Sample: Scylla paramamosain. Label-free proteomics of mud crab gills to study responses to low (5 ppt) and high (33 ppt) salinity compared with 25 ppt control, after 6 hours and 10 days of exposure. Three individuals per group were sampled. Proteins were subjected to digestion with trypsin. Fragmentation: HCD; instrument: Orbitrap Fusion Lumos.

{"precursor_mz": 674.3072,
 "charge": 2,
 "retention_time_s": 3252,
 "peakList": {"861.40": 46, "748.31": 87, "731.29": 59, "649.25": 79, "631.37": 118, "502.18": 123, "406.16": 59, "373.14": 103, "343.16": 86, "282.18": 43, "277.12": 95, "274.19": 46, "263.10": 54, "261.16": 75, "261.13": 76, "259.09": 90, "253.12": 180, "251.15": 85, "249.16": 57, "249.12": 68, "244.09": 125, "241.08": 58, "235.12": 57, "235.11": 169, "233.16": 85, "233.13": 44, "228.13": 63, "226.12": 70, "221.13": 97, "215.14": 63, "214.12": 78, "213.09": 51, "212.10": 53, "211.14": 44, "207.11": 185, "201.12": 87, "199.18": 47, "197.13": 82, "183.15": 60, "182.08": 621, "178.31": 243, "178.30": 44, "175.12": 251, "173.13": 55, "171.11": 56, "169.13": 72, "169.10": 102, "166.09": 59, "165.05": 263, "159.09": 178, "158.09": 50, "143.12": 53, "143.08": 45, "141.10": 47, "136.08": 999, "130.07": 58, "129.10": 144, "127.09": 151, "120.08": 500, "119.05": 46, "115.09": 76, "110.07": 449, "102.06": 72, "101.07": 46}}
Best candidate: VNEEEFIYAAY
Confidence in the match: 99%
PTMs: none
Elemental formula: C63H86N12O21
Calculated mass: 1346.6030 Da
Mass error: -2.4 ppm
Intensity explained: 41%
Backbone bonds with an ion: 6 of 10
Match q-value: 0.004
Neutral mass: 1346.600 Da
Peptide ends: one end was not made by the enzyme
Stretches of unproven order: V1-N2, E4-F6, Y8-A9
Matched peaks:
ion	m/z
Imm-E	102.06
Imm-F	120.08
Imm-Y	136.08
y1	182.08
b2	214.12
y2-H2O	235.11
y2	253.12
b3	343.16
internal NEE	373.14
internal EEF	406.16
internal NEEE	502.18
b6-NH3	731.29
b6	748.31
b7	861.40